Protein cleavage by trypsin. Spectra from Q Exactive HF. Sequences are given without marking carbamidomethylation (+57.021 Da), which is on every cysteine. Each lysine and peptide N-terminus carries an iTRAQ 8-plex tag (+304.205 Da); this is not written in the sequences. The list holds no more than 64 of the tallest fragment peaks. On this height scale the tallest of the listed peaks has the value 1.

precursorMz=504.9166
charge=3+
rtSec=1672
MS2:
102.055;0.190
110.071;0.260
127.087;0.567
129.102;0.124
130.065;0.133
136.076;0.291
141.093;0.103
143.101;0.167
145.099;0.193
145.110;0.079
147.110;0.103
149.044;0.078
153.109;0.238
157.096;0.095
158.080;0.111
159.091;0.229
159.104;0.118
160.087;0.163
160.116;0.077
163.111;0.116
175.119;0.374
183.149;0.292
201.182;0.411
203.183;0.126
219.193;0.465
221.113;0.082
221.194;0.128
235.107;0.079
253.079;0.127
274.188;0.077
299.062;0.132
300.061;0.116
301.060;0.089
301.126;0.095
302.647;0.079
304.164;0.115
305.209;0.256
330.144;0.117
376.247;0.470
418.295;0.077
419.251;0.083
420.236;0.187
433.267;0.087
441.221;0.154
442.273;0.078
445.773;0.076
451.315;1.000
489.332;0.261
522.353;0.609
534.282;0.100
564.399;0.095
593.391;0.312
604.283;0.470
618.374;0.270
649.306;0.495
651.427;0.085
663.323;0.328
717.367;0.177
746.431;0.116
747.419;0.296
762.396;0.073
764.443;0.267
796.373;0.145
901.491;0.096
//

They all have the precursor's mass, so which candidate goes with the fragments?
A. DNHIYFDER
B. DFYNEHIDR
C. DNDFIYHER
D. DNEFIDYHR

C.

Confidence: 0.99
Fragment assignments: 102.06 = Imm-E, 110.07 = Imm-H, 136.08 = Imm-Y, 175.12 = y1, 221.11 = y3 2+, 302.65 = y4 2+, 304.16 = y2, 420.24 = b1, 441.22 = y3, 534.28 = b2, 604.28 = y4, 649.31 = b3, 717.37 = y5, 796.37 = b4